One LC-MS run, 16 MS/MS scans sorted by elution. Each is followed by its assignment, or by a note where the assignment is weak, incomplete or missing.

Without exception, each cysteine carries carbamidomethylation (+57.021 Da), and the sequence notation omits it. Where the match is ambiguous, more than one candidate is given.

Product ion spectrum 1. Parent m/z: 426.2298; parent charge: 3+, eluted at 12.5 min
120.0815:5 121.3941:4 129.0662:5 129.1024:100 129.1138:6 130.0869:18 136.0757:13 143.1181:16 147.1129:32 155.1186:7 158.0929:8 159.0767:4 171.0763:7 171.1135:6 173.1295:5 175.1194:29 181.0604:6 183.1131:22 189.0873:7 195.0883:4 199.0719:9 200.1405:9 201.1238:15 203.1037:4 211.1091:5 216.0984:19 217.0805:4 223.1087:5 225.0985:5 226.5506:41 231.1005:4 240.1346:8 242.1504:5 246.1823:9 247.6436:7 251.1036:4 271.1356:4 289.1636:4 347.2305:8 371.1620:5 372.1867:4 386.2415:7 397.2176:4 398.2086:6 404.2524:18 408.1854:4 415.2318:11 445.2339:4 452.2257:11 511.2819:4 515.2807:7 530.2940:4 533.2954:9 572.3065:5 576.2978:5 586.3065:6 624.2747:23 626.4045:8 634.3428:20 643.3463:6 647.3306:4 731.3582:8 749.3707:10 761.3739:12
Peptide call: AKTNLDTEGTVK
Conf.: 99%
Next best: -
Mods: none; Theoretical neutral mass: 1275.6670 Da
Labelled peaks:
120.0815 5 ?
121.3941 4 ?
129.0662 5 ?
129.1024 100 y1-H2O
129.1138 6 ?
130.0869 18 y1-NH3
136.0757 13 ?
143.1181 16 ?
147.1129 32 y1
155.1186 7 ?
158.0929 8 ?
159.0767 4 ?
171.0763 7 ?
171.1135 6 ?
173.1295 5 ?
175.1194 29 ?
181.0604 6 ?
183.1131 22 b2-NH3
189.0873 7 ?
195.0883 4 ?
199.0719 9 ?
200.1405 9 b2
201.1238 15 ?
203.1037 4 ?
211.1091 5 ?
216.0984 19 ?
217.0805 4 ?
223.1087 5 ?
225.0985 5 ?
226.5506 41 ?
231.1005 4 ?
240.1346 8 ?
242.1504 5 ?
246.1823 9 y2
247.6436 7 ?
251.1036 4 ?
271.1356 4 ?
289.1636 4 ?
347.2305 8 y3
371.1620 5 ?
372.1867 4 ?
386.2415 7 y4-H2O
397.2176 4 b4-H2O
398.2086 6 b4-NH3
404.2524 18 y4
408.1854 4 ?
415.2318 11 b4
445.2339 4 ?
452.2257 11 ?
511.2819 4 ?
515.2807 7 y5-H2O
530.2940 4 ?
533.2954 9 y5
572.3065 5 ?
576.2978 5 ?
586.3065 6 ?
624.2747 23 ?
626.4045 8 ?
634.3428 20 y6
643.3463 6 b6
647.3306 4 ?
731.3582 8 y7-H2O
749.3707 10 y7
761.3739 12 ?

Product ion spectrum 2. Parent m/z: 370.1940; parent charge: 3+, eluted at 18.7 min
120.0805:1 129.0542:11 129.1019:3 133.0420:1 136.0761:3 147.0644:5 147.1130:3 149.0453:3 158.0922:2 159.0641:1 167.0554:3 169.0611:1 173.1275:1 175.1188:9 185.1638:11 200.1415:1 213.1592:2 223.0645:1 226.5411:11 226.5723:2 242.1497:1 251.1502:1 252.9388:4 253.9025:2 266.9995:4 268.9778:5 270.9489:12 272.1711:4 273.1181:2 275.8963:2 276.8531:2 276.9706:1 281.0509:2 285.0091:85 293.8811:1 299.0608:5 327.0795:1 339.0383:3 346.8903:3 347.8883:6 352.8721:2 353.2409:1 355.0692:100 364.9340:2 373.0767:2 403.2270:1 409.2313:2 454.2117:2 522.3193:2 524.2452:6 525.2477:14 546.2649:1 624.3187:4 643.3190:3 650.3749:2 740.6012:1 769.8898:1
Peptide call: NACLQIHPR
Conf.: 90%
Next best: -
Mods: only the fixed ones; Theoretical neutral mass: 1107.5607 Da
Labelled peaks:
120.0805 1 ?
129.0542 11 ?
129.1019 3 ?
133.0420 1 C(cam) immonium
136.0761 3 ?
147.0644 5 ?
147.1130 3 ?
149.0453 3 ?
158.0922 2 a2
159.0641 1 ?
167.0554 3 ?
169.0611 1 b2-NH3
173.1275 1 ?
175.1188 9 y1
185.1638 11 ?
200.1415 1 ?
213.1592 2 ?
223.0645 1 ?
226.5411 11 ?
226.5723 2 ?
242.1497 1 ?
251.1502 1 ?
252.9388 4 ?
253.9025 2 ?
266.9995 4 ?
268.9778 5 ?
270.9489 12 ?
272.1711 4 y2
273.1181 2 ?
275.8963 2 ?
276.8531 2 ?
276.9706 1 ?
281.0509 2 ?
285.0091 85 ?
293.8811 1 ?
299.0608 5 ?
327.0795 1 ?
339.0383 3 ?
346.8903 3 ?
347.8883 6 ?
352.8721 2 ?
353.2409 1 ?
355.0692 100 ?
364.9340 2 ?
373.0767 2 ?
403.2270 1 ?
409.2313 2 y3
454.2117 2 ?
522.3193 2 y4
524.2452 6 ?
525.2477 14 ?
546.2649 1 ?
624.3187 4 ?
643.3190 3 ?
650.3749 2 y5
740.6012 1 ?
769.8898 1 ?

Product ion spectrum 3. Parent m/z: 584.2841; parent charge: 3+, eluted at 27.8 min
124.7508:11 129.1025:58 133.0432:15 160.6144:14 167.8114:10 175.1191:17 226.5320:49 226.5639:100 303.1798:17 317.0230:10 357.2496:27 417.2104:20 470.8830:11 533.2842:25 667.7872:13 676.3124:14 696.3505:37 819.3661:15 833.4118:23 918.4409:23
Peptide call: KTGICGSDVHYMVAGR
Conf.: 90%
Next best: -
Mods: only the fixed ones; Theoretical neutral mass: 1749.8291 Da
Labelled peaks:
124.7508 11 ?
129.1025 58 ?
133.0432 15 C(cam) immonium
160.6144 14 ?
167.8114 10 ?
175.1191 17 y1
226.5320 49 ?
226.5639 100 ?
303.1798 17 y3
317.0230 10 ?
357.2496 27 ?
417.2104 20 y7++
470.8830 11 ?
533.2842 25 y5
667.7872 13 y12-NH3++
676.3124 14 ?
696.3505 37 y6
819.3661 15 b8
833.4118 23 y7
918.4409 23 b9

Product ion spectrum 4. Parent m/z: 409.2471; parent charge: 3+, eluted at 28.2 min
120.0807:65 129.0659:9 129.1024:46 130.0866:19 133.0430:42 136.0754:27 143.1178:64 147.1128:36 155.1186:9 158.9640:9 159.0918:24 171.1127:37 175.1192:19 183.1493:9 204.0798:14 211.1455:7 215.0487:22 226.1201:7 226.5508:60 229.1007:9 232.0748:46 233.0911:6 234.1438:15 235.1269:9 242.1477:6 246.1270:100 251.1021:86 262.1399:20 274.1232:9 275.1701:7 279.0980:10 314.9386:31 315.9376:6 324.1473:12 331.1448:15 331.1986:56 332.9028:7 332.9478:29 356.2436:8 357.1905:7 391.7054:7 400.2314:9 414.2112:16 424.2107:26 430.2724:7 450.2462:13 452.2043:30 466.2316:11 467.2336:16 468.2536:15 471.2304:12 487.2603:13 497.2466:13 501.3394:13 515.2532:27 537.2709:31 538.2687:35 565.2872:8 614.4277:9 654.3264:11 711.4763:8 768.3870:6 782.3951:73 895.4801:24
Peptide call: RAEGTPLLLQK
Conf.: 90%
Next best: -
Mods: none; Theoretical neutral mass: 1224.7190 Da
Labelled peaks:
120.0807 65 ?
129.0659 9 ?
129.1024 46 y1-H2O
130.0866 19 y1-NH3
133.0430 42 ?
136.0754 27 ?
143.1178 64 ?
147.1128 36 y1
155.1186 9 ?
158.9640 9 ?
159.0918 24 ?
171.1127 37 ?
175.1192 19 ?
183.1493 9 ?
204.0798 14 ?
211.1455 7 ?
215.0487 22 ?
226.1201 7 ?
226.5508 60 ?
229.1007 9 ?
232.0748 46 ?
233.0911 6 ?
234.1438 15 ?
235.1269 9 ?
242.1477 6 ?
246.1270 100 ?
251.1021 86 ?
262.1399 20 ?
274.1232 9 ?
275.1701 7 y2
279.0980 10 ?
314.9386 31 ?
315.9376 6 ?
324.1473 12 ?
331.1448 15 ?
331.1986 56 ?
332.9028 7 ?
332.9478 29 ?
356.2436 8 y6++
357.1905 7 b3
391.7054 7 ?
400.2314 9 ?
414.2112 16 b4
424.2107 26 ?
430.2724 7 ?
450.2462 13 ?
452.2043 30 ?
466.2316 11 ?
467.2336 16 ?
468.2536 15 ?
471.2304 12 ?
487.2603 13 a5
497.2466 13 b5-H2O
501.3394 13 y4
515.2532 27 b5
537.2709 31 ?
538.2687 35 ?
565.2872 8 ?
614.4277 9 y5
654.3264 11 ?
711.4763 8 y6
768.3870 6 ?
782.3951 73 ?
895.4801 24 ?
Probable co-eluting peptide: VACIGAWHPSK/3 at m/z 409.21, with 171.11 = b2; 234.14 = y2; 331.14 = b3; 331.20 = y3; 468.25 = y4; 782.40 = y7; 895.48 = y8

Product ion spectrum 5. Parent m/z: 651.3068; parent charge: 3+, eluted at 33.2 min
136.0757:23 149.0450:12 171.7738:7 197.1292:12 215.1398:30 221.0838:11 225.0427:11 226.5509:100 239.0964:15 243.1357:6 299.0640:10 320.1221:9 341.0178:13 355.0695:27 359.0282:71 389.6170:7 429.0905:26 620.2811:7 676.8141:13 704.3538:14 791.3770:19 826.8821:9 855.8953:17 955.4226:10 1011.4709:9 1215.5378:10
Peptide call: ELATGQHGFGYSGSTFHR
Conf.: 90%
Next best: -
Mods: none; Theoretical neutral mass: 1950.8973 Da
Labelled peaks:
136.0757 23 Y immonium
149.0450 12 ?
171.7738 7 ?
197.1292 12 ?
215.1398 30 a2
221.0838 11 ?
225.0427 11 ?
226.5509 100 ?
239.0964 15 ?
243.1357 6 b2
299.0640 10 ?
320.1221 9 ?
341.0178 13 ?
355.0695 27 ?
359.0282 71 ?
389.6170 7 ?
429.0905 26 ?
620.2811 7 ?
676.8141 13 y12++
704.3538 14 y6
791.3770 19 y7
826.8821 9 ?
855.8953 17 ?
955.4226 10 ?
1011.4709 9 y9
1215.5378 10 ?

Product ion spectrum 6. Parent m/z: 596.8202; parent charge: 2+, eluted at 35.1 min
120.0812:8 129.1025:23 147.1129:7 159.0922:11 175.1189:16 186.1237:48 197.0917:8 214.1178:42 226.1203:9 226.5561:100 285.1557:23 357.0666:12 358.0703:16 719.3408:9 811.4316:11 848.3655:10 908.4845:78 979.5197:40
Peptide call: NVAPSATYTLR
Conf.: 90%
Next best: -
Mods: none; Theoretical neutral mass: 1191.6248 Da
Labelled peaks:
120.0812 8 ?
129.1025 23 ?
147.1129 7 ?
159.0922 11 ?
175.1189 16 y1
186.1237 48 a2
197.0917 8 b2-NH3
214.1178 42 b2
226.1203 9 ?
226.5561 100 ?
285.1557 23 b3
357.0666 12 ?
358.0703 16 ?
719.3408 9 ?
811.4316 11 y7
848.3655 10 ?
908.4845 78 y8
979.5197 40 y9

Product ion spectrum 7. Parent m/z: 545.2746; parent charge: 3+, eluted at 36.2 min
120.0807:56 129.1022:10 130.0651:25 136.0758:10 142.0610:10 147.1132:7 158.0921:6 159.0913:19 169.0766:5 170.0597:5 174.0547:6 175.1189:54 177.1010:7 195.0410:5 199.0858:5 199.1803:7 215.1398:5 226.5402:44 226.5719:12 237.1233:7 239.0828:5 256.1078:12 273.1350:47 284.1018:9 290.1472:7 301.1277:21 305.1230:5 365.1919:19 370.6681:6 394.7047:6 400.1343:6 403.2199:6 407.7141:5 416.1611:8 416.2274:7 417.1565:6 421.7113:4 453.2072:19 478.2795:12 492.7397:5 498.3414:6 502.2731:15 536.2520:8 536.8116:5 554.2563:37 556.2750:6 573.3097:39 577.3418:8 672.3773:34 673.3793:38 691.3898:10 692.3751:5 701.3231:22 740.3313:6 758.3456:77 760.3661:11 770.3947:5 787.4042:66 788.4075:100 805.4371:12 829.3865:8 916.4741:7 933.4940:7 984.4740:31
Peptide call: LNHIVNNAGFTYDR
Conf.: 99%
Next best: -
Mods: none; Theoretical neutral mass: 1632.8009 Da
Labelled peaks:
120.0807 56 F immonium
129.1022 10 ?
130.0651 25 ?
136.0758 10 Y immonium
142.0610 10 ?
147.1132 7 ?
158.0921 6 y1-NH3
159.0913 19 ?
169.0766 5 ?
170.0597 5 ?
174.0547 6 ?
175.1189 54 y1
177.1010 7 ?
195.0410 5 ?
199.0858 5 ?
199.1803 7 ?
215.1398 5 ?
226.5402 44 ?
226.5719 12 ?
237.1233 7 ?
239.0828 5 ?
256.1078 12 ?
273.1350 47 ?
284.1018 9 ?
290.1472 7 y2
301.1277 21 ?
305.1230 5 ?
365.1919 19 b3
370.6681 6 y6-H2O++
394.7047 6 b7-NH3++
400.1343 6 ?
403.2199 6 b7++
407.7141 5 ?
416.1611 8 ?
416.2274 7 ?
417.1565 6 ?
421.7113 4 ?
453.2072 19 y3
478.2795 12 b4
492.7397 5 ?
498.3414 6 ?
502.2731 15 ?
536.2520 8 y4-H2O
536.8116 5 ?
554.2563 37 y4
556.2750 6 ?
573.3097 39 ?
577.3418 8 b5
672.3773 34 ?
673.3793 38 b6-H2O
691.3898 10 b6
692.3751 5 ?
701.3231 22 y5
740.3313 6 y6-H2O
758.3456 77 y6
760.3661 11 ?
770.3947 5 ?
787.4042 66 ?
788.4075 100 b7-NH3
805.4371 12 b7
829.3865 8 y7
916.4741 7 b9-NH3
933.4940 7 b9
984.4740 31 ?
Probable co-eluting peptide: NWDVANNVR/2 at m/z 544.27, with 301.13 = b2; 502.27 = y4; 573.31 = y5; 672.38 = y6; 787.40 = y7

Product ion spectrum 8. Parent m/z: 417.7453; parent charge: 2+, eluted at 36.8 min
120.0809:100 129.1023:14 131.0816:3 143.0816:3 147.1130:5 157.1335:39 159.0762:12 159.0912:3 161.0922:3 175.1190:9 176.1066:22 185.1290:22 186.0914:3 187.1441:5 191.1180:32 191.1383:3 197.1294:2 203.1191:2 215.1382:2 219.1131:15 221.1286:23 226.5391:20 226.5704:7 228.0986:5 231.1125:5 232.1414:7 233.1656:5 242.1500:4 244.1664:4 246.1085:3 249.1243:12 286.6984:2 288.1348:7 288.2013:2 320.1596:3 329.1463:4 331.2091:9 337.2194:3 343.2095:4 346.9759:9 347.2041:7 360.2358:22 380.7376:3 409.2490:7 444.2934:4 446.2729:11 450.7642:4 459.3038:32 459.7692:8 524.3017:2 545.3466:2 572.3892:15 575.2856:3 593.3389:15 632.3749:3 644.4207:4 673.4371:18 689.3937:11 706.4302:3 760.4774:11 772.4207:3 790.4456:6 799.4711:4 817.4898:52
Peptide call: GALFVATR
Conf.: 98%
Next best: -
Mods: none; Theoretical neutral mass: 833.4759 Da
Labelled peaks:
120.0809 100 F immonium
129.1023 14 ?
131.0816 3 ?
143.0816 3 ?
147.1130 5 ?
157.1335 39 ?
159.0762 12 ?
159.0912 3 ?
161.0922 3 ?
175.1190 9 y1
176.1066 22 ?
185.1290 22 ?
186.0914 3 ?
187.1441 5 ?
191.1180 32 ?
191.1383 3 ?
197.1294 2 ?
203.1191 2 ?
215.1382 2 ?
219.1131 15 ?
221.1286 23 ?
226.5391 20 ?
226.5704 7 ?
228.0986 5 ?
231.1125 5 ?
232.1414 7 ?
233.1656 5 ?
242.1500 4 b3
244.1664 4 ?
246.1085 3 ?
249.1243 12 ?
286.6984 2 ?
288.1348 7 ?
288.2013 2 ?
320.1596 3 ?
329.1463 4 ?
331.2091 9 ?
337.2194 3 ?
343.2095 4 ?
346.9759 9 ?
347.2041 7 y3
360.2358 22 ?
380.7376 3 ?
409.2490 7 ?
444.2934 4 ?
446.2729 11 y4
450.7642 4 ?
459.3038 32 ?
459.7692 8 ?
524.3017 2 ?
545.3466 2 ?
572.3892 15 ?
575.2856 3 ?
593.3389 15 y5
632.3749 3 ?
644.4207 4 ?
673.4371 18 ?
689.3937 11 y6-NH3
706.4302 3 y6
760.4774 11 ?
772.4207 3 ?
790.4456 6 ?
799.4711 4 ?
817.4898 52 ?
Probable co-eluting peptide: IAFTGSTLVGRK/3 at m/z 417.25, with 147.11 = y1; 185.13 = b2; 360.24 = y3; 459.30 = y4; 572.39 = y5; 673.44 = y6; 817.49 = y8

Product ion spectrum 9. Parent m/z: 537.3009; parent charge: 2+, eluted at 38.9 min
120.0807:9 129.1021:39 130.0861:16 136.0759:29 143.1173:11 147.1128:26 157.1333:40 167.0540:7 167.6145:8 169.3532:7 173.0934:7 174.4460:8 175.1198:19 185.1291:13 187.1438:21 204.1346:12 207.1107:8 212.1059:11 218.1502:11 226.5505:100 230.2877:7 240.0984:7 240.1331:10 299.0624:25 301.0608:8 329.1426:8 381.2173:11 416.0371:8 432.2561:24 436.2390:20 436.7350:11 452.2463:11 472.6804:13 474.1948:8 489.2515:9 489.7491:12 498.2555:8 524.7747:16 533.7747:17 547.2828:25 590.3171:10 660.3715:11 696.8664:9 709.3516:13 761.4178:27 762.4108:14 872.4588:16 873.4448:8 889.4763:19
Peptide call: AIQTIDGLSR
Conf.: 99%
Next best: -
Mods: none; Theoretical neutral mass: 1072.5877 Da
Labelled peaks:
120.0807 9 ?
129.1021 39 ?
130.0861 16 ?
136.0759 29 ?
143.1173 11 ?
147.1128 26 ?
157.1333 40 a2
167.0540 7 ?
167.6145 8 ?
169.3532 7 ?
173.0934 7 ?
174.4460 8 ?
175.1198 19 y1
185.1291 13 b2
187.1438 21 ?
204.1346 12 ?
207.1107 8 ?
212.1059 11 ?
218.1502 11 ?
226.5505 100 ?
230.2877 7 ?
240.0984 7 ?
240.1331 10 ?
299.0624 25 ?
301.0608 8 ?
329.1426 8 ?
381.2173 11 y7++
416.0371 8 ?
432.2561 24 y4
436.2390 20 y8-H2O++
436.7350 11 y8-NH3++
452.2463 11 ?
472.6804 13 ?
474.1948 8 ?
489.2515 9 ?
489.7491 12 ?
498.2555 8 ?
524.7747 16 ?
533.7747 17 ?
547.2828 25 y5
590.3171 10 ?
660.3715 11 y6
696.8664 9 ?
709.3516 13 ?
761.4178 27 y7
762.4108 14 ?
872.4588 16 y8-NH3
873.4448 8 ?
889.4763 19 y8

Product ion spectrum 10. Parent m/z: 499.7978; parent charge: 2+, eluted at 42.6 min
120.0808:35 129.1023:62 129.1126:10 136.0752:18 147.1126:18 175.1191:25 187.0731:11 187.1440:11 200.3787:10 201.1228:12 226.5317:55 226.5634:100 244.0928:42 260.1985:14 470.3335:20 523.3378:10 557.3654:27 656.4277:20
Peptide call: GGEVVSPLIK
Conf.: 99%
Next best: -
Mods: none; Theoretical neutral mass: 997.5808 Da
Labelled peaks:
120.0808 35 ?
129.1023 62 y1-H2O
129.1126 10 ?
136.0752 18 ?
147.1126 18 y1
175.1191 25 ?
187.0731 11 ?
187.1440 11 ?
200.3787 10 ?
201.1228 12 ?
226.5317 55 ?
226.5634 100 ?
244.0928 42 b3
260.1985 14 y2
470.3335 20 y4
523.3378 10 ?
557.3654 27 y5
656.4277 20 y6

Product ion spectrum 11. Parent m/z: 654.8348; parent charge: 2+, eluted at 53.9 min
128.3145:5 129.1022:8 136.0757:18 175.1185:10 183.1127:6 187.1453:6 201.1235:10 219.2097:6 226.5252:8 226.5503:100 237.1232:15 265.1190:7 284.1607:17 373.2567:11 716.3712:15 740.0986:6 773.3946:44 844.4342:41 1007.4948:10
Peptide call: LSTYAGPMDVVR
Conf.: 99%
Next best: -
Mods: none; Theoretical neutral mass: 1307.6544 Da
Labelled peaks:
128.3145 5 ?
129.1022 8 ?
136.0757 18 Y immonium
175.1185 10 y1
183.1127 6 b2-H2O
187.1453 6 ?
201.1235 10 b2
219.2097 6 ?
226.5252 8 ?
226.5503 100 ?
237.1232 15 int(TY-CO)
265.1190 7 int(TY)
284.1607 17 b3-H2O
373.2567 11 y3
716.3712 15 y6
740.0986 6 ?
773.3946 44 y7
844.4342 41 y8
1007.4948 10 y9

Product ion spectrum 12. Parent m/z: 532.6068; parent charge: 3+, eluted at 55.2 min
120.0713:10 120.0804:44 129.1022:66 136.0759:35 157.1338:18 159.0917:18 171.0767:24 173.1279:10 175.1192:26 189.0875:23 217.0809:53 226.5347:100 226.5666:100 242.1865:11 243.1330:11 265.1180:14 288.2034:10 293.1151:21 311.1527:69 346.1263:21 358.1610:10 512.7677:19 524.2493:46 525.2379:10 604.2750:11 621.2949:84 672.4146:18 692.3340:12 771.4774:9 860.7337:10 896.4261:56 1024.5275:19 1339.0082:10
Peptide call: TDEILKGFAPGYER
Conf.: 99%
Next best: -
Mods: none; Theoretical neutral mass: 1594.7991 Da
Labelled peaks:
120.0713 10 ?
120.0804 44 F immonium
129.1022 66 ?
136.0759 35 Y immonium
157.1338 18 ?
159.0917 18 ?
171.0767 24 ?
173.1279 10 ?
175.1192 26 y1
189.0875 23 a2
217.0809 53 b2
226.5347 100 ?
226.5666 100 ?
242.1865 11 int(LK)
243.1330 11 int(EI)
265.1180 14 int(YE-CO)
288.2034 10 ?
293.1151 21 int(YE)
311.1527 69 y5++
346.1263 21 b3
358.1610 10 int(DEI)
512.7677 19 y9++
524.2493 46 y4
525.2379 10 ?
604.2750 11 y5-NH3
621.2949 84 y5
672.4146 18 ?
692.3340 12 y6
771.4774 9 ?
860.7337 10 ?
896.4261 56 y8
1024.5275 19 y9
1339.0082 10 ?

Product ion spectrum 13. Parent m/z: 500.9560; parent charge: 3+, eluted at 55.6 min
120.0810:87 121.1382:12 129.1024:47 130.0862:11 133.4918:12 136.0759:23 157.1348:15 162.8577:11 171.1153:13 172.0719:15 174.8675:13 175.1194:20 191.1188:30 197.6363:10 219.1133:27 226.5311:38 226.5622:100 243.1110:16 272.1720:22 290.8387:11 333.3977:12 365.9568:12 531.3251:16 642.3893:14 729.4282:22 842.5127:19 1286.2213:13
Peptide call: FAVAGNVLSLKEPR
Conf.: 90%
Next best: -
Mods: none; Theoretical neutral mass: 1499.8460 Da
Labelled peaks:
120.0810 87 F immonium
121.1382 12 ?
129.1024 47 ?
130.0862 11 ?
133.4918 12 ?
136.0759 23 ?
157.1348 15 ?
162.8577 11 ?
171.1153 13 ?
172.0719 15 ?
174.8675 13 ?
175.1194 20 y1
191.1188 30 a2
197.6363 10 ?
219.1133 27 b2
226.5311 38 ?
226.5622 100 ?
243.1110 16 int(AGN)
272.1720 22 y2
290.8387 11 ?
333.3977 12 ?
365.9568 12 ?
531.3251 16 ?
642.3893 14 y5
729.4282 22 y6
842.5127 19 y7
1286.2213 13 ?

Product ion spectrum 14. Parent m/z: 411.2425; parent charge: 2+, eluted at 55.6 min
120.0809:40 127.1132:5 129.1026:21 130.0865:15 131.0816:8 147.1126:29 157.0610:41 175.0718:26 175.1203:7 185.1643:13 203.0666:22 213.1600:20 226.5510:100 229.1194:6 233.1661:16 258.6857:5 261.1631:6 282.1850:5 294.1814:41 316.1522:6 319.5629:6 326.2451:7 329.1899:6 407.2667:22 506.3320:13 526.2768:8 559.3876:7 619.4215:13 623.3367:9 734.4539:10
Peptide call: SDLVIFK
Conf.: 99%
Next best: -
Mods: none; Theoretical neutral mass: 820.4695 Da
Labelled peaks:
120.0809 40 F immonium
127.1132 5 ?
129.1026 21 y1-H2O
130.0865 15 y1-NH3
131.0816 8 ?
147.1126 29 y1
157.0610 41 ?
175.0718 26 a2
175.1203 7 ?
185.1643 13 int(LV-CO)
203.0666 22 b2
213.1600 20 int(LV)
226.5510 100 ?
229.1194 6 int(DL)
233.1661 16 ?
258.6857 5 ?
261.1631 6 ?
282.1850 5 ?
294.1814 41 y2
316.1522 6 b3
319.5629 6 ?
326.2451 7 int(LVI)
329.1899 6 ?
407.2667 22 y3
506.3320 13 y4
526.2768 8 ?
559.3876 7 ?
619.4215 13 y5
623.3367 9 ?
734.4539 10 y6

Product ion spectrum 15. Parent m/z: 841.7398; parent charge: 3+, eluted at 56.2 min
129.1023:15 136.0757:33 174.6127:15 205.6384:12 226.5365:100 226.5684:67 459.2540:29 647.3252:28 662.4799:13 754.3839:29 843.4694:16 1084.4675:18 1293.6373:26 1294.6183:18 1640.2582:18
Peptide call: KYTDFVYQNAPGTYEVTSPTNK
Conf.: 60%
Next best: -
Labelled peaks:
129.1023 15 y1-H2O
136.0757 33 Y immonium
174.6127 15 ?
205.6384 12 ?
226.5365 100 ?
226.5684 67 ?
459.2540 29 y4
647.3252 28 y6
662.4799 13 ?
754.3839 29 b6
843.4694 16 ?
1084.4675 18 ?
1293.6373 26 y12
1294.6183 18 ?
1640.2582 18 ?

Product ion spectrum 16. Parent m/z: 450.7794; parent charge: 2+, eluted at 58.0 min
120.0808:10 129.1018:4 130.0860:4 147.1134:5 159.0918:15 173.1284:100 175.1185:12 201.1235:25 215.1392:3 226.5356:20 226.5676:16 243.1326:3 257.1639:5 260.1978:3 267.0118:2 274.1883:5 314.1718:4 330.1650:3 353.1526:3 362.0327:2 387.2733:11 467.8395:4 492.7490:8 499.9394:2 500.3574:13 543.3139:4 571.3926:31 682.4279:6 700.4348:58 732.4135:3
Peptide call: SLEALIVR
Conf.: 99%
Next best: -
Mods: none; Theoretical neutral mass: 899.5440 Da
Labelled peaks:
120.0808 10 ?
129.1018 4 ?
130.0860 4 ?
147.1134 5 ?
159.0918 15 ?
173.1284 100 a2
175.1185 12 y1
201.1235 25 b2
215.1392 3 int(LE-CO)
226.5356 20 ?
226.5676 16 ?
243.1326 3 int(LE)
257.1639 5 y2-NH3
260.1978 3 ?
267.0118 2 ?
274.1883 5 y2
314.1718 4 int(LEA)
330.1650 3 b3
353.1526 3 ?
362.0327 2 ?
387.2733 11 y3
467.8395 4 ?
492.7490 8 ?
499.9394 2 ?
500.3574 13 y4
543.3139 4 ?
571.3926 31 y5
682.4279 6 y6-H2O
700.4348 58 y6
732.4135 3 ?

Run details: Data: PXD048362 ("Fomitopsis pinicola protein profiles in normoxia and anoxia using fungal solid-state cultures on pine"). This one is from Fomitopsis pinicola. Protease for the digest: trypsin. Run on Orbitrap Exploris 480.